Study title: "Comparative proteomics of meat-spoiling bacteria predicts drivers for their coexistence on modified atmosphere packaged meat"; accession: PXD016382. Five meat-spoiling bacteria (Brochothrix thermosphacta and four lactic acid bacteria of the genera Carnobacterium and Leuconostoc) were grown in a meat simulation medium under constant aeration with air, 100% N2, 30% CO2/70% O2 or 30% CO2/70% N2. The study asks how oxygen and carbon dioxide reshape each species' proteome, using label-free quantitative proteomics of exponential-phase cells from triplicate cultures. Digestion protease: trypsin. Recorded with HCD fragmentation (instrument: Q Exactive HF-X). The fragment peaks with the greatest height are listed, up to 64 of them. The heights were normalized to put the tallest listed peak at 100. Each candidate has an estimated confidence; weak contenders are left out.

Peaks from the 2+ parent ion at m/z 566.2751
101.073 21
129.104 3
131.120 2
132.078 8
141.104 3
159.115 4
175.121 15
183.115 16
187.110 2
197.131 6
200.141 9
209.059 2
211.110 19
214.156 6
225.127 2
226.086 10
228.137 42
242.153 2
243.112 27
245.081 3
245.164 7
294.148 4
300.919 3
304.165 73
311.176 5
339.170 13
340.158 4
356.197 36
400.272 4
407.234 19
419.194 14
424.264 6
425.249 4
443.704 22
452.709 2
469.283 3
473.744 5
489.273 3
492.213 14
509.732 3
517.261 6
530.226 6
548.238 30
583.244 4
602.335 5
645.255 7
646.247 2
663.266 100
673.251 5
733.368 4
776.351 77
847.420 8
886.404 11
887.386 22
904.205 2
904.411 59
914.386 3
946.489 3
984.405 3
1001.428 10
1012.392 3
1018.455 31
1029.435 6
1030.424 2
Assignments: 175.121: y1; 304.165: y2; 419.194: y3; 548.238: y4; 663.266: y5; 776.351: y6; 904.411: y7; 452.709: y7^2+; 1018.455: y8; 509.732: y8^2+; 228.137: b2; 356.197: b3; 469.283: b4; 530.226: y4-H2O; 645.255: y5-H2O; 886.404: y7-H2O; 887.386: y7-NH3; 443.704: y7-H2O^2+; 1001.428: y8-NH3; 211.110: b2-NH3; 339.170: b3-NH3; 200.141: a2; 214.156: QI-CO internal; 242.153: QI internal; 243.112: NQ internal; 245.081: DE internal; 101.073: imm Q
Hits:
#1 INQIDEDER | 99%
Formula: C45H74N14O20
Calculated mass: 1130.5204 Da
Error: +13.5 ppm
Share of listed intensity explained: 77%
Protein: Kinase (KII88_00215, A0AB35FXA8)
Residues: 91-99
Probably co-isolated: VSVNMSDKPR (2+, m/z 566.80): 187.110: b2; 400.272: y3; 602.335: y5; 847.420: y7; 946.489: y8